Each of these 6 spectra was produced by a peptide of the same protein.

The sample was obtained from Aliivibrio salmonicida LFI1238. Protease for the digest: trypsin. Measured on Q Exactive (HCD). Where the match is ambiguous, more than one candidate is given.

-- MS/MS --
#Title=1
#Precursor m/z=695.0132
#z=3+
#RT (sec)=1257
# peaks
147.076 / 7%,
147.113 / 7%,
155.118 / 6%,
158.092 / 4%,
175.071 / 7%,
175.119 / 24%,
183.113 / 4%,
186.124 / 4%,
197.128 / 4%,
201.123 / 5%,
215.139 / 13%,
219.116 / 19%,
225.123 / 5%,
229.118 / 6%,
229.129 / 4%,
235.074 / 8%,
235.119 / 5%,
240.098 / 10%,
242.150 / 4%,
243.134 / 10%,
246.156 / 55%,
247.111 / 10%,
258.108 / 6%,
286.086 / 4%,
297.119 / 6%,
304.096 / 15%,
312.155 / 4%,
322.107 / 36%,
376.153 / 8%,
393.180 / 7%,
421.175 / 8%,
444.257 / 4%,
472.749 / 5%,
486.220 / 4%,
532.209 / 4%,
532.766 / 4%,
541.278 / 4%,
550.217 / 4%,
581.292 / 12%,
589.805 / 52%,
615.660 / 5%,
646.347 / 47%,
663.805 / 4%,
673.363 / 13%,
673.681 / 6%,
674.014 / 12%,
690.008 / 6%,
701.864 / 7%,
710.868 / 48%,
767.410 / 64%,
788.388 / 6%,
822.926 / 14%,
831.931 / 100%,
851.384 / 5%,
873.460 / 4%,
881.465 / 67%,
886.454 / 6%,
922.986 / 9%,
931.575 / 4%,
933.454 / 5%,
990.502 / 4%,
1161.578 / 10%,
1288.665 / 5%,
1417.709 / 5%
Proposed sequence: SSM[Oxidation]VEIELPHRDQVAEAR
How sure: very strong, 99%
Assigned peaks:
a2 147.076
y1-NH3 158.092
b2 175.071
y1 175.119
internal VE-CO 201.123
internal EI-CO 215.139
internal M[Oxidation]V-CO 219.116
internal EI-H2O 225.123
internal VE 229.118
y2-NH3 229.129
internal SM[Oxidation] 235.074
internal PH 235.119
internal EI 243.134
y2 246.156
internal M[Oxidation]V 247.111
b3-CH4SO 258.108
b3-H2O 304.096
b3 322.107
internal M[Oxidation]VE 376.153
a4 393.180
b4 421.175
y8(2+) 472.749
b5-CH4SO 486.220
b5-H2O 532.209
y9-NH3(2+) 532.766
y9(2+) 541.278
b5 550.217
y10-NH3(2+) 581.292
y10(2+) 589.805
y11(2+) 646.347
y6 673.363
p-CH4SO(3+) 673.681
p-CH4SO(3+) iso1 674.014
y12-H2O(2+) 701.864
y12(2+) 710.868
y13(2+) 767.410
y7 788.388
y14-H2O(2+) 822.926
y14(2+) 831.931
y15(2+) 881.465
y10-NH3 1161.578

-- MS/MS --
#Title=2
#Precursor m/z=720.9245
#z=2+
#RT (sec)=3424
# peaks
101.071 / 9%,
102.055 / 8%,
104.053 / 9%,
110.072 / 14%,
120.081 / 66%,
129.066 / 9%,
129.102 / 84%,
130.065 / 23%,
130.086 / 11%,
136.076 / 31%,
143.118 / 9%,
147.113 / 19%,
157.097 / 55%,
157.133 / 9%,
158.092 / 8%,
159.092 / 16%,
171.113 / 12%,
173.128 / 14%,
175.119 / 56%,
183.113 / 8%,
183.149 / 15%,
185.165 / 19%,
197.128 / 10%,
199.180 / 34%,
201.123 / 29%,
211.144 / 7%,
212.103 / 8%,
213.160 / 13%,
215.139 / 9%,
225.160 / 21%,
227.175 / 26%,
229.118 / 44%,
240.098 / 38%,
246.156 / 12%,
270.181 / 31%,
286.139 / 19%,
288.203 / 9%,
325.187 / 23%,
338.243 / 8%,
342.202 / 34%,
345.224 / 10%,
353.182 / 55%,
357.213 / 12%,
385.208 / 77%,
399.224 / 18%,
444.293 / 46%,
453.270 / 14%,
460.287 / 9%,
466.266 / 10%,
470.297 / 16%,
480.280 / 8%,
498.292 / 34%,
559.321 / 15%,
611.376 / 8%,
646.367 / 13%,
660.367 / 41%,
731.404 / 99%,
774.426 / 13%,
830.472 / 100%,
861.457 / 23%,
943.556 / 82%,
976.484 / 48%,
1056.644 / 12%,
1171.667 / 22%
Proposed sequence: GVIDILVATDVVAR
How sure: very strong, 99%
Assigned peaks:
a2 129.102
internal VA-CO 143.118
b2 157.097
y1-NH3 158.092
internal VA 171.113
y1 175.119
internal VI-CO 185.165
internal IL-CO 199.180
internal ID-CO 201.123
internal VI 213.160
internal IL 227.175
internal ID 229.118
y2 246.156
b3 270.181
internal IDI 342.202
y3 345.224
a4 357.213
b4 385.208
y4 444.293
a5 470.297
b5-H2O 480.280
b5 498.292
y5 559.321
b6 611.376
y6 660.367
y7 731.404
y8 830.472
y9 943.556
y10 1056.644
y11 1171.667

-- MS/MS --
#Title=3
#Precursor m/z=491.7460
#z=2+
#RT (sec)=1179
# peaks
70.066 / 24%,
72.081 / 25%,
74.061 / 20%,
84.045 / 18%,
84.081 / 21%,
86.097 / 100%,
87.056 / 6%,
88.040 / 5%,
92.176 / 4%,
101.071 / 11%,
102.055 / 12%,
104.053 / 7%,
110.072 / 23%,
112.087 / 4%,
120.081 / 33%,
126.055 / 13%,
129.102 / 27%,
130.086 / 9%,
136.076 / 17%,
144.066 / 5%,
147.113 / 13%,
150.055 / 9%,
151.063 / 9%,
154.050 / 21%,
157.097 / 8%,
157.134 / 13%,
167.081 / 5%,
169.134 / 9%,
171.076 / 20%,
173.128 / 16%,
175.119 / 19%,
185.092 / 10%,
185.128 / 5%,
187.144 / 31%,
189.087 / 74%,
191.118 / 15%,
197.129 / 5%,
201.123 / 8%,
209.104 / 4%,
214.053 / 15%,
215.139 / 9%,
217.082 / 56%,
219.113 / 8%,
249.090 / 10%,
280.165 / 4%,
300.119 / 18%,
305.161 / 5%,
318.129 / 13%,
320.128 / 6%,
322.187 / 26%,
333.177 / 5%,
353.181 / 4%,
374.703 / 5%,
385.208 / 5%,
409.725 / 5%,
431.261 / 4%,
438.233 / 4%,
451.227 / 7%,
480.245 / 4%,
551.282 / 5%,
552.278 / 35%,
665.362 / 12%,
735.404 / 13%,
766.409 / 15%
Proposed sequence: SETITEFR
How sure: very strong, 99%
Assigned peaks:
Imm-T 74.061
Imm-E-H2O 84.045
Imm-L/I 86.097
Imm-E 102.055
Imm-R-NH3 112.087
Imm-F 120.081
y1 175.119
internal TI-CO 187.144
a2 189.087
internal TI-H2O 197.129
internal TI 215.139
b2 217.082
b3-H2O 300.119
y2-NH3 305.161
b3 318.129
y2 322.187
y6-H2O(2+) 374.703
y3 451.227
y4 552.278
y5 665.362
y6 766.409

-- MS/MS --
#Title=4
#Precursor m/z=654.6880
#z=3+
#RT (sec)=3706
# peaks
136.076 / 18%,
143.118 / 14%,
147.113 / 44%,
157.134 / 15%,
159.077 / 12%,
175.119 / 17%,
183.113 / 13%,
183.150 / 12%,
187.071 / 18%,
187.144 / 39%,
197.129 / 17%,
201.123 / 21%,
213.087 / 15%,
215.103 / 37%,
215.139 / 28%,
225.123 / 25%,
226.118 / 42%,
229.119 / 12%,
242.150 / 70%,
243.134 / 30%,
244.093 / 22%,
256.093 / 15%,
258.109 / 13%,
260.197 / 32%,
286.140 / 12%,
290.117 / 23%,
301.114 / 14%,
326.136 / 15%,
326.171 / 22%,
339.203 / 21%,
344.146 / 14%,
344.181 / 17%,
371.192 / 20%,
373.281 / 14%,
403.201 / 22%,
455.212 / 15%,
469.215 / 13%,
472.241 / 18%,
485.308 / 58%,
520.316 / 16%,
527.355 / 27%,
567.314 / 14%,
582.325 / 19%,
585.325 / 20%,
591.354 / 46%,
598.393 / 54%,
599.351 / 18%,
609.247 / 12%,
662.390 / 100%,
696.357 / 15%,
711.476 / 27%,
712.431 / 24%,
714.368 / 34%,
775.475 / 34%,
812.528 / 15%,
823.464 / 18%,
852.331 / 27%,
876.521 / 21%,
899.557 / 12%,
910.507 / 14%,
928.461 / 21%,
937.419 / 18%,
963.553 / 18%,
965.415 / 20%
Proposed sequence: LQETLEVDASTIAAM[Oxidation]LLK
How sure: very strong, 99%
Assigned peaks:
y1 147.113
internal AS 159.077
internal DA 187.071
y3(2+) 187.144
internal TL-H2O 197.129
internal EV-CO 201.123
internal VD 215.103
internal TL 215.139
b2-NH3 225.123
internal EV 229.119
b2 242.150
internal LE 243.134
internal QE 258.109
y2 260.197
internal VDA 286.140
internal AAM[Oxidation] 290.117
internal EVD-H2O 326.136
internal ETL-H2O 326.171
internal EVD 344.146
internal ETL 344.181
b3 371.192
y3 373.281
internal IAAM[Oxidation] 403.201
b4-NH3 455.212
b4 472.241
y4 520.316
y5-CH4SO 527.355
b5-H2O 567.314
b5 585.325
y5 591.354
y6-CH4SO 598.393
y6 662.390
b6-H2O 696.357
y7-CH4SO 711.476
b6 714.368
y7 775.475
y8-CH4SO 812.528
y8 876.521
y9-CH4SO 899.557
b8 928.461
y9 963.553

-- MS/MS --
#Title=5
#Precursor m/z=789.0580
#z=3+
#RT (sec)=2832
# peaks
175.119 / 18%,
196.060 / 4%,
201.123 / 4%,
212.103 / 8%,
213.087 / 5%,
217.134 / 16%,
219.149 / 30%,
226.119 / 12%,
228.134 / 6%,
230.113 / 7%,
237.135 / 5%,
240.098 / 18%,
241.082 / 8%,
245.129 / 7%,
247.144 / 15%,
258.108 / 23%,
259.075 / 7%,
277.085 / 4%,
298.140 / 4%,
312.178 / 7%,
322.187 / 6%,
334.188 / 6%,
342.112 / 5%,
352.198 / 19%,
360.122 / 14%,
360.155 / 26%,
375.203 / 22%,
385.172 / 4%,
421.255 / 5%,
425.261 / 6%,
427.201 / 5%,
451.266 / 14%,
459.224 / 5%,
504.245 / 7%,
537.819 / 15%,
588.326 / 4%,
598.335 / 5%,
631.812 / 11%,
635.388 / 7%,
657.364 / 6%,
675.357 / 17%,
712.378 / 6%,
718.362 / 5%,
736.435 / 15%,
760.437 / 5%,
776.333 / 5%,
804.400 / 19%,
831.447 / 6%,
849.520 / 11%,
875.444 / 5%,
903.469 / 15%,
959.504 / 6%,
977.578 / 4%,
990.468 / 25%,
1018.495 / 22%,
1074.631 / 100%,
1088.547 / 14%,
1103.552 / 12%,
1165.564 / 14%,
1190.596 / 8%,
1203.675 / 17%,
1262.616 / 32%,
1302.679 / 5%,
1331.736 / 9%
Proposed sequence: ITHVFNYDIPFDVESYIHR
How sure: very strong, 99%
Assigned peaks:
y1 175.119
b4-H2O(2+) 217.134
y2 312.178
b3-H2O 334.188
b3 352.198
internal PFD 360.155
y3 425.261
b4 451.266
internal PFDV 459.224
y4 588.326
b5 598.335
y10(2+) 631.812
y5 675.357
b6 712.378
y6 804.400
b7 875.444
y7 903.469
b8 990.468
y8 1018.495
b9 1103.552
y9 1165.564
y10 1262.616
Likely interfering peptide: FVQEPQLTTLVFR/2 at m/z 789.44, with b2 247.144, y2 322.187, b3 375.203, y3 421.255, b4 504.245, y5 635.388, y6 736.435, y7 849.520, y8 977.578, y9 1074.631, y10 1203.675, y11 1331.736

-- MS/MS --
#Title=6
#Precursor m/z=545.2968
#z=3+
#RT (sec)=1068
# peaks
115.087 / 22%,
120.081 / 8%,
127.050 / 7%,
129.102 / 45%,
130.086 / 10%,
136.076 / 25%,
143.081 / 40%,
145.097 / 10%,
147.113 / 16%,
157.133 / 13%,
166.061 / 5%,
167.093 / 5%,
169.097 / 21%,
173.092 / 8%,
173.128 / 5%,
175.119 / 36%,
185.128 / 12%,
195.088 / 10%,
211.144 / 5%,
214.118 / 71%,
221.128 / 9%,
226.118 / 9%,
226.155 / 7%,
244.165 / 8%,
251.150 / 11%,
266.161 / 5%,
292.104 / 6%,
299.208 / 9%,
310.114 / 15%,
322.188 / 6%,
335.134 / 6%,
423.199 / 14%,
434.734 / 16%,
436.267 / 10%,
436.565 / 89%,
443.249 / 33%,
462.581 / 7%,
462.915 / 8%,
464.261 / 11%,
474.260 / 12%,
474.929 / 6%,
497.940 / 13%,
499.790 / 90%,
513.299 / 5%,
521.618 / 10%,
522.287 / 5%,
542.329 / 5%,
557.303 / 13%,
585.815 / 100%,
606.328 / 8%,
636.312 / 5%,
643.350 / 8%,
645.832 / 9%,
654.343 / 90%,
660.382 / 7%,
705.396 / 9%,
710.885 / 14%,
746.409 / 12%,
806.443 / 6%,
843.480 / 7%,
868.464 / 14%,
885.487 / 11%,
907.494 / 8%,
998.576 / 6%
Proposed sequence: AAALHGDIPQSLRER
How sure: very strong, 99%
Assigned peaks:
a2 115.087
b2 143.081
internal AL-CO 157.133
internal HG-CO 167.093
y1 175.119
internal AL 185.128
internal HG 195.088
internal IP 211.144
b3 214.118
internal PQ 226.118
internal LH 251.150
internal HGD 310.114
internal ALH 322.188
internal LHGD 423.199
y7-NH3(2+) 434.734
a5 436.267
y7(2+) 443.249
b5 464.261
y12(3+) 474.260
y13(3+) 497.940
y8(2+) 499.790
y14(3+) 521.618
y9(2+) 557.303
y10(2+) 585.815
b7 636.312
y5-NH3 643.350
y11-NH3(2+) 645.832
y11(2+) 654.343
y5 660.382
y12(2+) 710.885
y13(2+) 746.409
y7-NH3 868.464
y7 885.487
y8 998.576

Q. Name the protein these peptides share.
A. ATP-dependent RNA helicase DeaD (deaD, B6ER63).

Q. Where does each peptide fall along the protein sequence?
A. SETITEFR (2-9), AAALHGDIPQSLRER (272-286), GVIDILVATDVVAR (294-307), ITHVFNYDIPFDVESYIHR (314-332), SSMVEIELPHRDQVAEAR (366-383), LQETLEVDASTIAAMLLK (410-427).

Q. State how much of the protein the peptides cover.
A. 14% (92 of 641 residues).